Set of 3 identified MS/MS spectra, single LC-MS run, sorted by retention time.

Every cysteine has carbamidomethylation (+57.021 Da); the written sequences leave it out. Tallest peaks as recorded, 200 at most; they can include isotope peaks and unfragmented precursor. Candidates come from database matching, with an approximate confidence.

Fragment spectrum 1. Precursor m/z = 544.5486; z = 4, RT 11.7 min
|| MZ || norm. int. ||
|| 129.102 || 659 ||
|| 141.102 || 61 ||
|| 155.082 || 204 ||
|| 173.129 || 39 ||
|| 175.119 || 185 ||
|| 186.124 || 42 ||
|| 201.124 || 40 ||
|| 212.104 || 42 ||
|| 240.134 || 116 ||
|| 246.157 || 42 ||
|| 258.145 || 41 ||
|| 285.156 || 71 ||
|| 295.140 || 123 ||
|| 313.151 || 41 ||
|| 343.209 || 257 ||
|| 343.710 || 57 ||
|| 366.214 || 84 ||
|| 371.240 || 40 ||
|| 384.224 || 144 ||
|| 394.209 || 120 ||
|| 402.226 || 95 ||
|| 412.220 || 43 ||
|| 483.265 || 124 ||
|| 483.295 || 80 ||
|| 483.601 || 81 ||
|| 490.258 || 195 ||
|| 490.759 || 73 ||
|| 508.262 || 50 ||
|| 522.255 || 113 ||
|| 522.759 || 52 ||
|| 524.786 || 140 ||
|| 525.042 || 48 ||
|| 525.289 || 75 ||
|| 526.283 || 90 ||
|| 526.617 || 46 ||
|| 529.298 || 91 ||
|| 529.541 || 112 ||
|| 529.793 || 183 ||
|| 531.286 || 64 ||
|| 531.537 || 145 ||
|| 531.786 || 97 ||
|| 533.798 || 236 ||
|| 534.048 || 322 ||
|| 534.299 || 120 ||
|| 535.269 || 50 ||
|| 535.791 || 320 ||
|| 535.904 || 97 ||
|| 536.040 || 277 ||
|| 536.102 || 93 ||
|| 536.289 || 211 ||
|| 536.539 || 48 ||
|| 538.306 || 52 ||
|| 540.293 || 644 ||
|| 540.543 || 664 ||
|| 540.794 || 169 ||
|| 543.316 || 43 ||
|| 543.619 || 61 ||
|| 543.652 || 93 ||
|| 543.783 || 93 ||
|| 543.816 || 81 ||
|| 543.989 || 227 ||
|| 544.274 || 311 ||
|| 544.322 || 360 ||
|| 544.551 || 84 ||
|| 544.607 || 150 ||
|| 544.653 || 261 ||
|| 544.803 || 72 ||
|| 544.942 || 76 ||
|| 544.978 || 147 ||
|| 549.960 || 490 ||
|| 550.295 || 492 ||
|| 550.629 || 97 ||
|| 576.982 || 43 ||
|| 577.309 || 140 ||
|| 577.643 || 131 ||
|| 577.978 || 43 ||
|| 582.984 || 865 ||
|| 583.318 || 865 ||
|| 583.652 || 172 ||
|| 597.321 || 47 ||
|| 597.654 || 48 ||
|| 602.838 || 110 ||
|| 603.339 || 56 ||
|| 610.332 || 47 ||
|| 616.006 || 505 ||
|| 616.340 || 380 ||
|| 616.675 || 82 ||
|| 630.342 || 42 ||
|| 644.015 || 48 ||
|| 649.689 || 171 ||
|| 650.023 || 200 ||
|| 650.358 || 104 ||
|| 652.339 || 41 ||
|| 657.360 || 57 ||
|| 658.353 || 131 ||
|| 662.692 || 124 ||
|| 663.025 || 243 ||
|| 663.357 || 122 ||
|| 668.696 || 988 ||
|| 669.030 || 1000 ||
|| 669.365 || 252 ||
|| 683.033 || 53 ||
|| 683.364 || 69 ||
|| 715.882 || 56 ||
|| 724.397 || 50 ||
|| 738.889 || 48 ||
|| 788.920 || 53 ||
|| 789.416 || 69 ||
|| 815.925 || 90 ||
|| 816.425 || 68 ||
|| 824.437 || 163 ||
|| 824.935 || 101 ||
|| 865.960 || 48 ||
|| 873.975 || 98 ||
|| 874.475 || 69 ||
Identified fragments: 175.119 -> y1 +R; 371.240 -> y3 +PV; 186.124 -> y3++; 343.209 -> y6++ +GTR; 524.786 -> y9++ +PHE; 602.838 -> y10++ +R; 402.226 -> y10+++; 724.397 -> y12++ +KD; 483.265 -> y12+++; 788.920 -> y13++ +E; 526.283 -> y13+++; 824.437 -> y14++ +A; 549.960 -> y14+++; 873.975 -> y15++ +V; 582.984 -> y15+++; 616.006 -> y16+++ +V; 649.689 -> y17+++ +T; 668.696 -> y18+++ +G; 715.882 -> y12-NH3++; 212.104 -> b2-NH3; 313.151 -> b3-NH3; 412.220 -> b4-NH3; 815.925 -> b15-H2O++; 540.293 -> precursor-NH3++++; 544.551 -> precursor++++; 173.129 -> int TV-CO; 201.124 -> int TV; 240.134 -> int EK-H2O; 258.145 -> int EK; 343.710 -> y6++ iso1; 483.601 -> y12+++ iso1; 525.289 -> y9++ iso1; 526.617 -> y13+++ iso1; 540.543 -> precursor-NH3++++ iso1; 540.794 -> precursor-NH3++++ iso2; 544.803 -> precursor++++ iso1; 550.295 -> y14+++ iso1; 550.629 -> y14+++ iso2; 583.318 -> y15+++ iso1; 583.652 -> y15+++ iso2; 603.339 -> y10++ iso1; 616.340 -> y16+++ iso1; 616.675 -> y16+++ iso2; 650.023 -> y17+++ iso1; 650.358 -> y17+++ iso2; 669.030 -> y18+++ iso1; 669.365 -> y18+++ iso2; 789.416 -> y13++ iso1; 816.425 -> b15-H2O++ iso1; 824.935 -> y14++ iso1; 874.475 -> y15++ iso1
Candidates, best first:
  [+43.0058]-KGTVVAEKDRPHEGTRPVR | 99%

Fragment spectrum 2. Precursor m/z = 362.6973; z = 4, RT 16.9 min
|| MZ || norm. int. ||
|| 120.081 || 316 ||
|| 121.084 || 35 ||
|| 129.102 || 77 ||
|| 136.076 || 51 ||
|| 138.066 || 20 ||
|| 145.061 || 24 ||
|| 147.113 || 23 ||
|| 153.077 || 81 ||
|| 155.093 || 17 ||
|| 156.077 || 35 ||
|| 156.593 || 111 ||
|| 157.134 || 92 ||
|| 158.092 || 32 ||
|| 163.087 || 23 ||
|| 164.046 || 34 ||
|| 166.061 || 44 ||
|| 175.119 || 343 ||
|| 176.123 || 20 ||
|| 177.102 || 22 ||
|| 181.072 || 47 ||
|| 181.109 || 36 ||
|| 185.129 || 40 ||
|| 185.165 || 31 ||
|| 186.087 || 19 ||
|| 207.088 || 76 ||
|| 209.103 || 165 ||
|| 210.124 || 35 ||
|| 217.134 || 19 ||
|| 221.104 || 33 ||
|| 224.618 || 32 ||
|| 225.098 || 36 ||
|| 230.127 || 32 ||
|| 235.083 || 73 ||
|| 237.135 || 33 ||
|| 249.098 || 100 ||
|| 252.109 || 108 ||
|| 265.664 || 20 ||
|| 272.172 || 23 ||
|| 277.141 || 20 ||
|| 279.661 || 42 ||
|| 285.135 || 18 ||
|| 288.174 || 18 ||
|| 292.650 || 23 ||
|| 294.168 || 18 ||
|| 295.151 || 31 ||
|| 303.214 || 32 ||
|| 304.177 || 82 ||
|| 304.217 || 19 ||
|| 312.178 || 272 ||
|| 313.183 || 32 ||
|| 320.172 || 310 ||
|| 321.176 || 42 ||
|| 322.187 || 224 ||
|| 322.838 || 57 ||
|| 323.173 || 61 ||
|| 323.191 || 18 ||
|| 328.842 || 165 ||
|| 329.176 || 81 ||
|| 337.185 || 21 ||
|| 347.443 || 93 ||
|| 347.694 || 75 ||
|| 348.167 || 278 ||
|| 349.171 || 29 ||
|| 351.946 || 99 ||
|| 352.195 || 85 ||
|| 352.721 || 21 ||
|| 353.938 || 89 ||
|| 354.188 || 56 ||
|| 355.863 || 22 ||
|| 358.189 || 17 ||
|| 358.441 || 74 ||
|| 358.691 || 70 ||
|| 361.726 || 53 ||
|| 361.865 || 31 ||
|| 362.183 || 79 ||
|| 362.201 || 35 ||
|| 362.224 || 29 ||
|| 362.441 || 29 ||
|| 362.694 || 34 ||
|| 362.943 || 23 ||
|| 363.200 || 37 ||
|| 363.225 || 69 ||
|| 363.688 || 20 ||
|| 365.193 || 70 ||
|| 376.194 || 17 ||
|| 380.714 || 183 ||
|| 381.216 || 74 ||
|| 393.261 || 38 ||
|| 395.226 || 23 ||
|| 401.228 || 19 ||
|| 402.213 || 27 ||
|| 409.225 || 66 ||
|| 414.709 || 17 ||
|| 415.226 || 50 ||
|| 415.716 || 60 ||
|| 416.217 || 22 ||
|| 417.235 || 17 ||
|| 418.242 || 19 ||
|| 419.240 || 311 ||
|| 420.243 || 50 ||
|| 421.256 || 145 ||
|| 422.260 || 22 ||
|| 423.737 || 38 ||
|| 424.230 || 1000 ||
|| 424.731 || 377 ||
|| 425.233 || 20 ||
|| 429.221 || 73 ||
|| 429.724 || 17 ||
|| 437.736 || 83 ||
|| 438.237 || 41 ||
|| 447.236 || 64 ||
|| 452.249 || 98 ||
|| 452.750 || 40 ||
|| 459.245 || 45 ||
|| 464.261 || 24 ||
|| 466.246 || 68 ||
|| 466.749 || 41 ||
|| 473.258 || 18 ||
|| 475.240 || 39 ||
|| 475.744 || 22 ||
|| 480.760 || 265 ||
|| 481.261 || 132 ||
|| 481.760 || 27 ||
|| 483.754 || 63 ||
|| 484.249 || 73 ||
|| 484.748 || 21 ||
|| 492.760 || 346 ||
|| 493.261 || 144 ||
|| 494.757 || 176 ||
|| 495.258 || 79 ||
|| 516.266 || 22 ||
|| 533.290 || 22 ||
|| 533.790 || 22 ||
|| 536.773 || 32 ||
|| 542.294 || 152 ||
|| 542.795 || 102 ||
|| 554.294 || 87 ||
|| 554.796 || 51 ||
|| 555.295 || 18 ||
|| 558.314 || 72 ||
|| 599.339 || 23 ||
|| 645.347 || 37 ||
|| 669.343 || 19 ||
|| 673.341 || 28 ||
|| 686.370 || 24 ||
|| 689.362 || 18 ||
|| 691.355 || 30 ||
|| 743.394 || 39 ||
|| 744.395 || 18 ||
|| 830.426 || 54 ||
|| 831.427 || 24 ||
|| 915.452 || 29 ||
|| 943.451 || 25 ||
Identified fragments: 175.119 -> y1 +R; 322.187 -> y2 +F; 419.240 -> y3 +P; 210.124 -> y3++; 288.174 -> y4++ +R; 380.714 -> y6++ +GQ; 424.230 -> y7++ +S; 492.760 -> y8++ +H; 328.842 -> y8+++; 542.294 -> y9++ +V; 181.072 -> b1 +[+43.0058]-H; 252.109 -> b2 +A; 365.193 -> b3 +L; 464.261 -> b4 +V; 158.092 -> y1-NH3; 304.177 -> y2-H2O; 401.228 -> y3-H2O; 402.213 -> y3-NH3; 558.314 -> y4-NH3; 279.661 -> y4-NH3++; 686.370 -> y5-NH3; 743.394 -> y6-NH3; 830.426 -> y7-NH3; 415.226 -> y7-H2O++; 415.716 -> y7-NH3++; 483.754 -> y8-H2O++; 484.249 -> y8-NH3++; 533.290 -> y9-H2O++; 153.077 -> a1; 358.441 -> precursor-NH3++++; 145.061 -> int SG; 157.134 -> int AL-CO; 185.129 -> int AL; 186.087 -> int GQ; 207.088 -> int HS-H2O; 225.098 -> int HS; 237.135 -> int VH; 421.256 -> int ALVH; 429.221 -> int SGQR; 120.081 -> imm(F); 121.084 -> imm(F) iso1; 176.123 -> y1 iso1; 323.191 -> y2 iso1; 329.176 -> y8+++ iso1; 358.691 -> precursor-NH3++++ iso1; 381.216 -> y6++ iso1; 416.217 -> y7-NH3++ iso1; 420.243 -> y3 iso1; 422.260 -> int ALVH iso1; 424.731 -> y7++ iso1; 425.233 -> y7++ iso2; 484.748 -> y8-NH3++ iso1; 493.261 -> y8++ iso1; 533.790 -> y9-H2O++ iso1; 542.795 -> y9++ iso1; 744.395 -> y6-NH3 iso1; 831.427 -> y7-NH3 iso1
Candidates, best first:
  [+43.0058]-HALVHSGQRPFR | 99%

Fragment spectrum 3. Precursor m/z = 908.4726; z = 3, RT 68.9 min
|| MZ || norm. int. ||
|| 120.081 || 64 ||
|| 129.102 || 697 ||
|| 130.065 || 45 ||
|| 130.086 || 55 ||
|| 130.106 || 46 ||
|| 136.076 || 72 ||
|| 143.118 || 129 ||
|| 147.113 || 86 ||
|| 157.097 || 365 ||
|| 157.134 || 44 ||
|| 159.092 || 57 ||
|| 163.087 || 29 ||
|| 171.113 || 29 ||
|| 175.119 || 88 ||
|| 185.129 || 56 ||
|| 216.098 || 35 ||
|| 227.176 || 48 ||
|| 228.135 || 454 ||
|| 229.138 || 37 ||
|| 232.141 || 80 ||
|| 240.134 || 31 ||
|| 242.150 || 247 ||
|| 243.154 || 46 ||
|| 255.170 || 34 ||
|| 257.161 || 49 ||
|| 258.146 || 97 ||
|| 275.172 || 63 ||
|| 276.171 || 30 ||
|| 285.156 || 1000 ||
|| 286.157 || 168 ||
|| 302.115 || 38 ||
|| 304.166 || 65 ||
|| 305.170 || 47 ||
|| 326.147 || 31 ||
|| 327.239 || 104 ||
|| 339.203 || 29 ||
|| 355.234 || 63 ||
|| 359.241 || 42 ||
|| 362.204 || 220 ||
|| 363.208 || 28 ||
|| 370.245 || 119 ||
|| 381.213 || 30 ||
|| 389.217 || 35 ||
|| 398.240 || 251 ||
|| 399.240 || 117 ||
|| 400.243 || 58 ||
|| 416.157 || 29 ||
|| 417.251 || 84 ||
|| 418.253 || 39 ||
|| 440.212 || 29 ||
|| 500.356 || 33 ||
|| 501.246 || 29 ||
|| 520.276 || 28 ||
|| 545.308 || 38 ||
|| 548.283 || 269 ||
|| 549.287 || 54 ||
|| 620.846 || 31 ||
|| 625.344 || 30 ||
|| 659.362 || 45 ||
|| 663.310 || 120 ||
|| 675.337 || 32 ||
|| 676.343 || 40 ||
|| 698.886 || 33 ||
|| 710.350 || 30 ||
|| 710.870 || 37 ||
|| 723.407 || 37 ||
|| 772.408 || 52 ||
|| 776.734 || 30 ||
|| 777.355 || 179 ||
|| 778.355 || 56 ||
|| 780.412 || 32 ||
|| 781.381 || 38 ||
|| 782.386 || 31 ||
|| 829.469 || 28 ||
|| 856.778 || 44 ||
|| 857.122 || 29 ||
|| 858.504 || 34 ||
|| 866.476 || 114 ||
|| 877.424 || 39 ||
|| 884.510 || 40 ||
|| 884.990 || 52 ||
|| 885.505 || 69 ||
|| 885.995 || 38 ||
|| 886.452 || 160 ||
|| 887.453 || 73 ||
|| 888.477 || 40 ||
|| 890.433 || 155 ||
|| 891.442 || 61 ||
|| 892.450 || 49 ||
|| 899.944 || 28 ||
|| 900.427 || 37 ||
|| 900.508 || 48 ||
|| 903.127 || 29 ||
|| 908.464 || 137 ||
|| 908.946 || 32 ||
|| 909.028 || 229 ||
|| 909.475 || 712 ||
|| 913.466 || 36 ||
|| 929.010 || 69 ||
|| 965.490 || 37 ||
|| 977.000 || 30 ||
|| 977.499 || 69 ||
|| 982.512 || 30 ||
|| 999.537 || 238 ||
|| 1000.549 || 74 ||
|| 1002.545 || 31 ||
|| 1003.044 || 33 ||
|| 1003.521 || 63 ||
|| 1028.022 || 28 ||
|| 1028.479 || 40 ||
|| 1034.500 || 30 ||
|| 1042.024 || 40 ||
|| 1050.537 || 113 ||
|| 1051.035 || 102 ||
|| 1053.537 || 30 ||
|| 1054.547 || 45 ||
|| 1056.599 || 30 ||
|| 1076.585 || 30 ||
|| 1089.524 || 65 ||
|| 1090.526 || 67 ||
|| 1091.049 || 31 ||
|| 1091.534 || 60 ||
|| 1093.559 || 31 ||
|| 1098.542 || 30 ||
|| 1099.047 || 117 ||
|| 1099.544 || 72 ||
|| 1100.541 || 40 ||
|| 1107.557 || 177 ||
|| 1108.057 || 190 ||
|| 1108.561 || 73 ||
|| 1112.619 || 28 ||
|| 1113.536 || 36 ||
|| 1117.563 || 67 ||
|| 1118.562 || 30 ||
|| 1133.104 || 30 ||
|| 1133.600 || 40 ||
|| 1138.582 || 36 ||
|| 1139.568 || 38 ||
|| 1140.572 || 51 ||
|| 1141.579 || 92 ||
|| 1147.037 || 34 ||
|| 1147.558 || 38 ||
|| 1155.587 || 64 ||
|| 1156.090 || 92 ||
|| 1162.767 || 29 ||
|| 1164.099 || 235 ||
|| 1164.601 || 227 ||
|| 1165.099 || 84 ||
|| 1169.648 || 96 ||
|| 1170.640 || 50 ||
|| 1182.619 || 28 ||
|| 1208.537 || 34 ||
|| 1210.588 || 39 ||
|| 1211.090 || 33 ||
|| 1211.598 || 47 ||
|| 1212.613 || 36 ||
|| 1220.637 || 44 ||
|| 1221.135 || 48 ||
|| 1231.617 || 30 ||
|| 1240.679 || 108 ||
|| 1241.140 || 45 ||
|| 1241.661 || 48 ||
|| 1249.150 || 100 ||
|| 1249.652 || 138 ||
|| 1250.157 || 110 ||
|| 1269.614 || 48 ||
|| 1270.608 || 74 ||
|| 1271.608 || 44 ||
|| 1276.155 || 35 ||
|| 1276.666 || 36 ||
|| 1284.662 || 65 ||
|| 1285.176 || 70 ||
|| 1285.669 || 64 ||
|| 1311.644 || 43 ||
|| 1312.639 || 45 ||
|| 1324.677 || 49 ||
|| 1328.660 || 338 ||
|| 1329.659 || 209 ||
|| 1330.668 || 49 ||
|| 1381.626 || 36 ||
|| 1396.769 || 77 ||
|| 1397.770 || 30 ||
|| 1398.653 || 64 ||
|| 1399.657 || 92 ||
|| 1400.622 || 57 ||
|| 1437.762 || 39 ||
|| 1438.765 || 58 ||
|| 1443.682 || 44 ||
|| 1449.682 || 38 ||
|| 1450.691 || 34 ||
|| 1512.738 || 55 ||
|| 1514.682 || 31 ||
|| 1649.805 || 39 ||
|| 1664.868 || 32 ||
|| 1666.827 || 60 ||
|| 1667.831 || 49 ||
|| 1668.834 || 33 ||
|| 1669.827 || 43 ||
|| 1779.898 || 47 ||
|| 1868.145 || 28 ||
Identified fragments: 147.113 -> y1 +K; 275.172 -> y2 +Q; 362.204 -> y3 +S; 548.283 -> y4 +W; 663.310 -> y5 +D; 777.355 -> y6 +N; 890.433 -> y7 +L; 1003.521 -> y8 +L; 1117.563 -> y9 +N; 1231.617 -> y10 +N; 1328.660 -> y11 +P; 1443.682 -> y12 +D; 977.000 -> y16++; 1050.537 -> y17++ +F; 1107.557 -> y18++ +N; 1164.099 -> y19++ +I; 1220.637 -> y20++ +I; 1249.150 -> y21++ +G; 1284.662 -> y22++ +A; 856.778 -> y22+++; 129.102 -> y1-H2O; 130.086 -> y1-NH3; 257.161 -> y2-H2O; 258.146 -> y2-NH3; 1311.644 -> y11-NH3; 1042.024 -> y17-NH3++; 1098.542 -> y18-H2O++; 1099.047 -> y18-NH3++; 1155.587 -> y19-NH3++; 1276.155 -> y22-NH3++; 242.150 -> int AGI; 326.147 -> int PNN; 355.234 -> int AGII; 398.240 -> int GIIN; 416.157 -> int NDW; 120.081 -> imm(F); 159.092 -> imm(W); 130.106 -> y1-H2O iso1; 243.154 -> int AGI iso1; 363.208 -> y3 iso1; 399.240 -> int GIIN iso1; 400.243 -> int GIIN iso2; 549.287 -> y4 iso1; 778.355 -> y6 iso1; 891.442 -> y7 iso1; 892.450 -> y7 iso2; 977.499 -> y16++ iso1; 1051.035 -> y17++ iso1; 1099.544 -> y18-NH3++ iso1; 1108.057 -> y18++ iso1; 1108.561 -> y18++ iso2; 1118.562 -> y9 iso1; 1156.090 -> y19-NH3++ iso1; 1164.601 -> y19++ iso1; 1165.099 -> y19++ iso2; 1221.135 -> y20++ iso1; 1249.652 -> y21++ iso1; 1250.157 -> y21++ iso2; 1276.666 -> y22-NH3++ iso1; 1312.639 -> y11-NH3 iso1; 1329.659 -> y11 iso1; 1330.668 -> y11 iso2
Candidates, best first:
  [+42.0106]-LAGIINFQRPKDPNNLLNDWSQK | 90%

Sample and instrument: Species: Homo sapiens. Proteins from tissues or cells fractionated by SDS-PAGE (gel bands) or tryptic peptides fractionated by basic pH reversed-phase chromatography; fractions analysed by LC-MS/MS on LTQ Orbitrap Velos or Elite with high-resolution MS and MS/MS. Conditions of this sample: clinical group: histologically normal; time: adult; material: natural killer cells; extract: basic reversed-phase peptide fractionation; method: basic reversed-phase fractionation, LTQ Orbitrap Elite; fraction: 08. Protease used: trypsin. Tandem mass spectra were obtained by HCD.